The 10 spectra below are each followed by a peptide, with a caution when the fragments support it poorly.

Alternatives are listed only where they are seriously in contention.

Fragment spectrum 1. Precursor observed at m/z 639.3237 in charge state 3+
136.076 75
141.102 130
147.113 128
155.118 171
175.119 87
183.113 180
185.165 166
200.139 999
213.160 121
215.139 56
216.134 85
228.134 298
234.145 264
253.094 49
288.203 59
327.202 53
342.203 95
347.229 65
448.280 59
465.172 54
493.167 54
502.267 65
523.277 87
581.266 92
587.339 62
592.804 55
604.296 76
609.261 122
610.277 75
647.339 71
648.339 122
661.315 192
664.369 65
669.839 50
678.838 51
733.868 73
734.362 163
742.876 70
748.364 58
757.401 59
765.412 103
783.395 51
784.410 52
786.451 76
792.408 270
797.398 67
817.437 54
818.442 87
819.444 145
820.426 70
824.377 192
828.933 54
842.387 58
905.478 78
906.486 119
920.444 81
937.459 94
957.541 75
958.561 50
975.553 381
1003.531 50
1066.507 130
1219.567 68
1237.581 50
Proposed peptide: NIVQEDH[+57.0215]PIMSFTISK [0.15] / NIVQEDHPIM[+57.0215]SFTISK [0.15] / NIVQED[+57.0215]HPIMSFTISK [0.05]
Fragment ions, assuming the first:
136.076 75 ?
141.102 130 ?
147.113 128 y1
155.118 171 ?
175.119 87 ?
183.113 180 ?
185.165 166 ?
200.139 999 a2
213.160 121 ?
215.139 56 ?
216.134 85 y2-H2O
228.134 298 b2
234.145 264 y2
253.094 49 ?
288.203 59 ?
327.202 53 b3
342.203 95 ?
347.229 65 y3
448.280 59 y4
465.172 54 ?
493.167 54 ?
502.267 65 ?
523.277 87 ?
581.266 92 ?
587.339 62 ?
592.804 55 ?
604.296 76 ?
609.261 122 ?
610.277 75 ?
647.339 71 ?
648.339 122 ?
661.315 192 b11++
664.369 65 y6-H2O
669.839 50 ?
678.838 51 ?
733.868 73 ?
734.362 163 ?
742.876 70 ?
748.364 58 ?
757.401 59 ?
765.412 103 ?
783.395 51 ?
784.410 52 ?
786.451 76 ?
792.408 270 ?
797.398 67 ?
817.437 54 ?
818.442 87 ?
819.444 145 ?
820.426 70 ?
824.377 192 ?
828.933 54 ?
842.387 58 ?
905.478 78 ?
906.486 119 ?
920.444 81 ?
937.459 94 ?
957.541 75 ?
958.561 50 ?
975.553 381 ?
1003.531 50 ?
1066.507 130 ?
1219.567 68 ?
1237.581 50 ?

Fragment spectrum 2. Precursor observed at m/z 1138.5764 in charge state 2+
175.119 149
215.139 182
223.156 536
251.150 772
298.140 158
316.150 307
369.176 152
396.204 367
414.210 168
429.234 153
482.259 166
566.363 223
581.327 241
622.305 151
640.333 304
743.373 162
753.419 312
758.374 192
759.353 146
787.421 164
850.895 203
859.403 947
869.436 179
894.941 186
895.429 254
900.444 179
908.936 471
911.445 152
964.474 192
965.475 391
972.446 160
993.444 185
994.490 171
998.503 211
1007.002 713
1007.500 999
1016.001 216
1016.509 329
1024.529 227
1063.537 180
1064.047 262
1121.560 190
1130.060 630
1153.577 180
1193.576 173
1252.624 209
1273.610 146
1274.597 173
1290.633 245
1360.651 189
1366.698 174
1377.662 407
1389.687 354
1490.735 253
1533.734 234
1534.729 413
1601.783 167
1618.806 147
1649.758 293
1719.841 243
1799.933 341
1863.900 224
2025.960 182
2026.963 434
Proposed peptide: LSDLQTQLSHEIQSDVLTIN, carrying a sodium ion in place of a proton (+21.982 Da) at an undetermined site [0.90]
Protein: DNA-directed RNA polymerase II subunit RPB3 (POLR2C, P19387)
Fragment ions:
175.119 149 ?
215.139 182 LT internal
223.156 536 ?
251.150 772 ?
298.140 158 b3-H2O
316.150 307 b3
369.176 152 ?
396.204 367 ?
414.210 168 ?
429.234 153 b4
482.259 166 ?
566.363 223 ?
581.327 241 ?
622.305 151 ?
640.333 304 b6-H2O
743.373 162 ?
753.419 312 ?
758.374 192 ?
759.353 146 ?
787.421 164 ?
850.895 203 b15-NH3++
859.403 947 b15++
869.436 179 ?
894.941 186 ?
895.429 254 ?
900.444 179 ?
908.936 471 b16++
911.445 152 y8
964.474 192 ?
965.475 391 b17++
972.446 160 ?
993.444 185 ?
994.490 171 ?
998.503 211 ?
1007.002 713 b18-H2O++
1007.500 999 y9-NH3
1016.001 216 b18++
1016.509 329 b18++ isotope
1024.529 227 y9
1063.537 180 b19-H2O++
1064.047 262 b19-NH3++
1121.560 190 ?
1130.060 630 precursor-NH3++
1153.577 180 y10
1193.576 173 ?
1252.624 209 b11
1273.610 146 y11-NH3
1274.597 173 ?
1290.633 245 y11
1360.651 189 y12-NH3
1366.698 174 ?
1377.662 407 y12
1389.687 354 ?
1490.735 253 y13
1533.734 234 ?
1534.729 413 ?
1601.783 167 y14-NH3
1618.806 147 y14
1649.758 293 ?
1719.841 243 y15
1799.933 341 ?
1863.900 224 ?
2025.960 182 ?
2026.963 434 ?

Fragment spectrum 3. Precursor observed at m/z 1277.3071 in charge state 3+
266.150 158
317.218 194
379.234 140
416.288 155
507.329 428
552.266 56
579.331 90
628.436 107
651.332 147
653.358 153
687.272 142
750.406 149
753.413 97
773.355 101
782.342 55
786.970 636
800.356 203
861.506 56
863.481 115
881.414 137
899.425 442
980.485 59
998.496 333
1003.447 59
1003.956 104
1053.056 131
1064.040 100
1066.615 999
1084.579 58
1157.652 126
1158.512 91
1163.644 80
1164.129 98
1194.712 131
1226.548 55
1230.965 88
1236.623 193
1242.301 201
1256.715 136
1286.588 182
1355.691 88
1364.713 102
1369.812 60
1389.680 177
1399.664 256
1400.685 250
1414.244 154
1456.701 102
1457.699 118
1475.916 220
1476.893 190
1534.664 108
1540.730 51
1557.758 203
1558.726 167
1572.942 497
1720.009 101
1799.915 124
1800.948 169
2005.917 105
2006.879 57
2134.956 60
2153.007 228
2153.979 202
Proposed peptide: unknown

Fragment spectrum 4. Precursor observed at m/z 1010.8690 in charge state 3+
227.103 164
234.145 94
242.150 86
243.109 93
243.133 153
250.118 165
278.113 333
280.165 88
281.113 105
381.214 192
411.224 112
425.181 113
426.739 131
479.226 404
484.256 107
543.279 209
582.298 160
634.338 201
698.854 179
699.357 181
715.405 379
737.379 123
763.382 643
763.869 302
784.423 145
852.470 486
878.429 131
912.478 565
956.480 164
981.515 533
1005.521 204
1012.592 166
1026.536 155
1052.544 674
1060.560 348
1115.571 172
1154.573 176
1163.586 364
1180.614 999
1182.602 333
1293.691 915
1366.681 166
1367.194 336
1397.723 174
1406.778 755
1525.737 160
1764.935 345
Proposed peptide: [+57.0215]-KLEDQLQGGQLEEVILQAEHELNLAR [0.45] / K[+57.0215]LEDQLQGGQLEEVILQAEHELNLAR [0.25]
Fragment ions, assuming the first:
227.103 164 ?
234.145 94 ?
242.150 86 QL internal
243.109 93 QGG internal
243.133 153 LE internal
250.118 165 ?
278.113 333 ?
280.165 88 ?
281.113 105 ?
381.214 192 ?
411.224 112 b3-NH3
425.181 113 ?
426.739 131 y7++
479.226 404 ?
484.256 107 ?
543.279 209 b4
582.298 160 y10-NH3++
634.338 201 b11++
698.854 179 b12++
699.357 181 b12++ isotope
715.405 379 y6
737.379 123 ?
763.382 643 b13++
763.869 302 ?
784.423 145 b6
852.470 486 y7
878.429 131 ?
912.478 565 b7
956.480 164 ?
981.515 533 y8
1005.521 204 ?
1012.592 166 ?
1026.536 155 b9
1052.544 674 y9
1060.560 348 ?
1115.571 172 y20-NH3++
1154.573 176 b10
1163.586 364 y10-NH3
1180.614 999 y10
1182.602 333 ?
1293.691 915 y11
1366.681 166 y24++
1367.194 336 y24++ isotope
1397.723 174 ?
1406.778 755 y12
1525.737 160 b13
1764.935 345 ?

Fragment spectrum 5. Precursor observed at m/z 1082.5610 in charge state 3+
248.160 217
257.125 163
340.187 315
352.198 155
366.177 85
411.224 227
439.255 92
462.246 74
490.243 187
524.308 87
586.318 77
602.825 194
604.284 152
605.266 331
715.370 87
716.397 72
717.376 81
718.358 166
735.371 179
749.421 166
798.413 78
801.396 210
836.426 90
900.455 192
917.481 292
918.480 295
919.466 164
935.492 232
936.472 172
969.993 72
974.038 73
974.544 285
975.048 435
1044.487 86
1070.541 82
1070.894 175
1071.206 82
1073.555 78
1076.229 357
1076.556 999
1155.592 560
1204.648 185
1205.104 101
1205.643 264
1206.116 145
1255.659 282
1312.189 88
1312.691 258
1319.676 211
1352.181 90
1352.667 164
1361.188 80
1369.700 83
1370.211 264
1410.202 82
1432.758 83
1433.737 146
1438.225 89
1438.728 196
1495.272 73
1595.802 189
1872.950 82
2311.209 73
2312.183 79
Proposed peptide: QQLHDITVPLEVFEYIDQGRNPQLYTK picked at isotope +1 [0.99]
Calculated mass: 3243.6564 Da | Intensity explained: 74% | Protein: Mediator of RNA polymerase II transcription subunit 10 (MED10, Q9BTT4)
Fragment ions:
248.160 217 y2
257.125 163 b2
340.187 315 PLE internal
352.198 155 b3-H2O
366.177 85 LHD internal
411.224 227 y3
439.255 92 VPLE internal
462.246 74 ?
490.243 187 b4-NH3
524.308 87 y4
586.318 77 ?
602.825 194 y10++
604.284 152 b5-H2O
605.266 331 b5-NH3
715.370 87 PLEVFE internal
716.397 72 ?
717.376 81 b6-H2O
718.358 166 b6-NH3
735.371 179 b6
749.421 166 y6
798.413 78 y13++
801.396 210 ?
836.426 90 b7
900.455 192 ?
917.481 292 b8-H2O
918.480 295 b8-NH3
919.466 164 ?
935.492 232 b8
936.472 172 y15++
969.993 72 ?
974.038 73 ?
974.544 285 ?
975.048 435 ?
1044.487 86 ?
1070.541 82 ?
1070.894 175 ?
1071.206 82 ?
1073.555 78 ?
1076.229 357 precursor-H2O+++
1076.556 999 precursor-NH3+++
1155.592 560 y19++
1204.648 185 y10
1205.104 101 ?
1205.643 264 y10 isotope
1206.116 145 ?
1255.659 282 y21++
1312.189 88 y22++
1312.691 258 y22++ isotope
1319.676 211 y11
1352.181 90 b23-H2O++
1352.667 164 b23-NH3++
1361.188 80 b23++
1369.700 83 y23++
1370.211 264 y23++ isotope
1410.202 82 ?
1432.758 83 y12
1433.737 146 ?
1438.225 89 y24++
1438.728 196 y24++ isotope
1495.272 73 ?
1595.802 189 y13
1872.950 82 ?
2311.209 73 ?
2312.183 79 ?

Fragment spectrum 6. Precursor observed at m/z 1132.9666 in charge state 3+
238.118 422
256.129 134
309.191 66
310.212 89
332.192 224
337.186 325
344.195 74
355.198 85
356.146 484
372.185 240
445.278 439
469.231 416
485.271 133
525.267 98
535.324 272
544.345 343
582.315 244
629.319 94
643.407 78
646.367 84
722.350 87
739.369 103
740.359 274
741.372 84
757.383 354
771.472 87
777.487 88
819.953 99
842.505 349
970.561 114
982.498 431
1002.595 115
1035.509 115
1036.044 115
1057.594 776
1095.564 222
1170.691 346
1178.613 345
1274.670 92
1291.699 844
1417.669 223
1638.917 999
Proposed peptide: [+57.0215]-GSGLLGSQPQPVIPASVIPEELISQAQVVLQGK [0.65]
Fragment ions:
238.118 422 PAS-H2O internal
256.129 134 PAS internal
309.191 66 ?
310.212 89 PVI internal
332.192 224 y3
337.186 325 ?
344.195 74 a4
355.198 85 PASV internal
356.146 484 PEE internal
372.185 240 b4
445.278 439 y4
469.231 416 IPEE internal
485.271 133 b5
525.267 98 ?
535.324 272 PQPVI internal
544.345 343 y5
582.315 244 PEELI internal
629.319 94 b7
643.407 78 y6
646.367 84 ?
722.350 87 ?
739.369 103 b8-H2O
740.359 274 b8-NH3
741.372 84 ?
757.383 354 b8
771.472 87 y7
777.487 88 ?
819.953 99 y15++
842.505 349 y8
970.561 114 y9
982.498 431 b10
1002.595 115 ?
1035.509 115 ?
1036.044 115 ?
1057.594 776 y10
1095.564 222 ?
1170.691 346 y11
1178.613 345 b12
1274.670 92 b13-NH3
1291.699 844 b13
1417.669 223 ?
1638.917 999 y15

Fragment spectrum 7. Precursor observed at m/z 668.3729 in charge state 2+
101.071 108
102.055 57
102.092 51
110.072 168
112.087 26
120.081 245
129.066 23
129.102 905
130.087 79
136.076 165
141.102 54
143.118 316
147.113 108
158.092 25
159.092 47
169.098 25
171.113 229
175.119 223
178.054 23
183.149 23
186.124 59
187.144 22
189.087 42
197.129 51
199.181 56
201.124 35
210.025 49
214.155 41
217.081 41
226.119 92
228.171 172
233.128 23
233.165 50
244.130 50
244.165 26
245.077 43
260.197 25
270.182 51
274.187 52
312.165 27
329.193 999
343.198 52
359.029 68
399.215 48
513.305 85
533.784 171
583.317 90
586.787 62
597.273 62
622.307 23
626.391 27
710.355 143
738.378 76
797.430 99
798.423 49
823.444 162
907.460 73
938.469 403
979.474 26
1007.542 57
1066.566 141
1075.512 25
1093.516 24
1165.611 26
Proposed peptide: GIVKDIIH[+15.9949]DPGR [0.75]
Fragment ions:
101.071 108 ?
102.055 57 ?
102.092 51 ?
110.072 168 immonium H
112.087 26 immonium R-NH3
120.081 245 ?
129.066 23 ?
129.102 905 ?
130.087 79 ?
136.076 165 ?
141.102 54 ?
143.118 316 a2
147.113 108 ?
158.092 25 y1-NH3
159.092 47 ?
169.098 25 ?
171.113 229 b2
175.119 223 y1
178.054 23 ?
183.149 23 ?
186.124 59 ?
187.144 22 ?
189.087 42 ?
197.129 51 ?
199.181 56 ?
201.124 35 ?
210.025 49 ?
214.155 41 ?
217.081 41 ?
226.119 92 ?
228.171 172 VK internal
233.128 23 ?
233.165 50 ?
244.130 50 KD internal
244.165 26 ?
245.077 43 ?
260.197 25 ?
270.182 51 b3
274.187 52 ?
312.165 27 y3-NH3
329.193 999 y3
343.198 52 VKD internal
359.029 68 ?
399.215 48 ?
513.305 85 b5
533.784 171 y9++
583.317 90 y10++
586.787 62 ?
597.273 62 y5
622.307 23 ?
626.391 27 b6
710.355 143 y6
738.378 76 ?
797.430 99 ?
798.423 49 ?
823.444 162 y7
907.460 73 ?
938.469 403 y8
979.474 26 ?
1007.542 57 b9
1066.566 141 y9
1075.512 25 ?
1093.516 24 ?
1165.611 26 ?

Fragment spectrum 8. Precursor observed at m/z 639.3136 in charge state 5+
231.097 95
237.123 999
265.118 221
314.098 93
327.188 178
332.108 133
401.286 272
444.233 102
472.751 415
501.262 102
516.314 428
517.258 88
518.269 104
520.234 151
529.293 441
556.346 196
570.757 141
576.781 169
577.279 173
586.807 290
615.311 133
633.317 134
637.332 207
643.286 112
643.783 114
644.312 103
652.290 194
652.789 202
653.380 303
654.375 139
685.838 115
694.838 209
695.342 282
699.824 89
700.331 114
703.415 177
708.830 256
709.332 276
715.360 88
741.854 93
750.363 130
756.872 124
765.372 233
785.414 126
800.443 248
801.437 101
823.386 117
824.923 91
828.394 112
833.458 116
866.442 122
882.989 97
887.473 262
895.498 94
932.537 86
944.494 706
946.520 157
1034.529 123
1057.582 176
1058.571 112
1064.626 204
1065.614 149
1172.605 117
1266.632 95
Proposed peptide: TYTETVNH[+57.0215]HYLLFQDTDLGSFHDLLR [0.25] / TYTETVNHH[+57.0215]YLLFQDTDLGSFHDLLR [0.25] / [+57.0215]-TYTETVNHHYLLFQDTDLGSFHDLLR [0.15] / TYTE[+57.0215]TVNHHYLLFQDTDLGSFHDLLR [0.10]
Fragment ions, assuming the first:
231.097 95 TE internal
237.123 999 a2
265.118 221 b2
314.098 93 DTD-H2O internal
327.188 178 y5++
332.108 133 DTD internal
401.286 272 y3
444.233 102 ?
472.751 415 y8++
501.262 102 ?
516.314 428 y4
517.258 88 ?
518.269 104 ?
520.234 151 ?
529.293 441 y9++
556.346 196 ?
570.757 141 b9++
576.781 169 ?
577.279 173 ?
586.807 290 y10++
615.311 133 ?
633.317 134 ?
637.332 207 y11++
643.286 112 b10-H2O++
643.783 114 b10-H2O++ isotope
644.312 103 ?
652.290 194 b10++
652.789 202 b10++ isotope
653.380 303 ?
654.375 139 ?
685.838 115 y12-H2O++
694.838 209 y12++
695.342 282 y12++ isotope
699.824 89 b11-H2O++
700.331 114 b11-H2O++ isotope
703.415 177 ?
708.830 256 b11++
709.332 276 b11++ isotope
715.360 88 ?
741.854 93 ?
750.363 130 b18+++
756.872 124 ?
765.372 233 b12++
785.414 126 ?
800.443 248 y6
801.437 101 ?
823.386 117 ?
824.923 91 ?
828.394 112 ?
833.458 116 ?
866.442 122 y21+++
882.989 97 ?
887.473 262 y7
895.498 94 ?
932.537 86 ?
944.494 706 y8
946.520 157 ?
1034.529 123 ?
1057.582 176 y9
1058.571 112 ?
1064.626 204 ?
1065.614 149 ?
1172.605 117 y10
1266.632 95 ?

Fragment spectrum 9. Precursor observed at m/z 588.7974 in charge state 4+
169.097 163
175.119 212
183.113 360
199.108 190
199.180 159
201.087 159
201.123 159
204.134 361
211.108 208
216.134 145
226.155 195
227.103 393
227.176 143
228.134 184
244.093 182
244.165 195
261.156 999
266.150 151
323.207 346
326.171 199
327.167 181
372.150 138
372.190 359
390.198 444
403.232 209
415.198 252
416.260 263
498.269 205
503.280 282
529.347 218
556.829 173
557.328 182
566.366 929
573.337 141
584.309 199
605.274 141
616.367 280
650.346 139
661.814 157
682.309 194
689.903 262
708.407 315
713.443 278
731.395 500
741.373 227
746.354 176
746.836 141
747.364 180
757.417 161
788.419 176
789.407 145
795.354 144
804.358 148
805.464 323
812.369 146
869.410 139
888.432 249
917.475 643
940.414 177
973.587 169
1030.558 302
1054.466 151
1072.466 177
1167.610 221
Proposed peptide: LNEQYEHASIHLWDLLE[+57.0215]GK [0.45] / LNEQYEHASIHLWDLLEGK[+57.0215] [0.30]
Fragment ions, assuming the first:
169.097 163 ?
175.119 212 ?
183.113 360 ?
199.108 190 ?
199.180 159 ?
201.087 159 ?
201.123 159 ?
204.134 361 y2
211.108 208 b2-NH3
216.134 145 ?
226.155 195 ?
227.103 393 ?
227.176 143 ?
228.134 184 b2
244.093 182 ?
244.165 195 ?
261.156 999 ?
266.150 151 ?
323.207 346 ?
326.171 199 ?
327.167 181 ?
372.150 138 NEQ internal
372.190 359 y3-H2O
390.198 444 y3
403.232 209 ?
415.198 252 LWD internal
416.260 263 ?
498.269 205 ?
503.280 282 y4
529.347 218 ?
556.829 173 ?
557.328 182 ?
566.366 929 ?
573.337 141 ?
584.309 199 y9++
605.274 141 ?
616.367 280 y5
650.346 139 ?
661.814 157 b11++
682.309 194 ?
689.903 262 ?
708.407 315 ?
713.443 278 ?
731.395 500 y6
741.373 227 ?
746.354 176 ?
746.836 141 ?
747.364 180 ?
757.417 161 ?
788.419 176 y13++
789.407 145 ?
795.354 144 ?
804.358 148 ?
805.464 323 ?
812.369 146 ?
869.410 139 ?
888.432 249 ?
917.475 643 y7
940.414 177 ?
973.587 169 ?
1030.558 302 y8
1054.466 151 b9-H2O
1072.466 177 b9
1167.610 221 y9

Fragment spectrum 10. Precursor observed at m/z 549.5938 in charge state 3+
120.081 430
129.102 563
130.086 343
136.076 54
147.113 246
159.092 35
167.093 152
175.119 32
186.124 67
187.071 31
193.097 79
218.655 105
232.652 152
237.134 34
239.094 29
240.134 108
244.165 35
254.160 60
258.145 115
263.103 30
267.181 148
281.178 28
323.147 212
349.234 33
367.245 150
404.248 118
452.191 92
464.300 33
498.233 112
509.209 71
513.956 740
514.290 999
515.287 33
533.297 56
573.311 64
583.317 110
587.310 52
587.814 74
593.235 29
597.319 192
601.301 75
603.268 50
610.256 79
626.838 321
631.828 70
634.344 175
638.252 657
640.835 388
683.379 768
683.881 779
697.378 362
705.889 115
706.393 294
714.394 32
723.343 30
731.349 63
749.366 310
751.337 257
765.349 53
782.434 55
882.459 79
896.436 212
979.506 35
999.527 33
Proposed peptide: [+57.0215]-HQEGEIFDTEKEK [0.55] / H[+57.0215]QEGEIFDTEKEK [0.15]
Fragment ions, assuming the first:
120.081 430 immonium F
129.102 563 y1-H2O
130.086 343 y1-NH3
136.076 54 ?
147.113 246 y1
159.092 35 ?
167.093 152 a1
175.119 32 ?
186.124 67 ?
187.071 31 ?
193.097 79 ?
218.655 105 ?
232.652 152 ?
237.134 34 ?
239.094 29 ?
240.134 108 ?
244.165 35 ?
254.160 60 ?
258.145 115 y2-H2O
263.103 30 ?
267.181 148 ?
281.178 28 ?
323.147 212 b2
349.234 33 ?
367.245 150 ?
404.248 118 y3
452.191 92 b3
464.300 33 ?
498.233 112 ?
509.209 71 b4
513.956 740 ?
514.290 999 ?
515.287 33 y4-H2O
533.297 56 y4
573.311 64 ?
583.317 110 ?
587.310 52 ?
587.814 74 ?
593.235 29 ?
597.319 192 ?
601.301 75 ?
603.268 50 ?
610.256 79 a5
626.838 321 ?
631.828 70 ?
634.344 175 y5
638.252 657 b5
640.835 388 ?
683.379 768 ?
683.881 779 ?
697.378 362 ?
705.889 115 ?
706.393 294 ?
714.394 32 ?
723.343 30 a6
731.349 63 y6-H2O
749.366 310 y6
751.337 257 b6
765.349 53 ?
782.434 55 ?
882.459 79 ?
896.436 212 y7
979.506 35 ?
999.527 33 ?

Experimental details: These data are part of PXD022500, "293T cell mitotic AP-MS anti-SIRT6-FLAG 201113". The origin of the sample is Homo sapiens. Sample conditions: strain: HEK293T; material: cells; treatment: paclitaxel (mitotic arrest); time: mitosis; medium: DMEM with 10% fetal bovine serum; extract: anti-FLAG immunoprecipitation, in-gel digest. Digestion of the proteins employed trypsin. Measured on Q Exactive HF (HCD).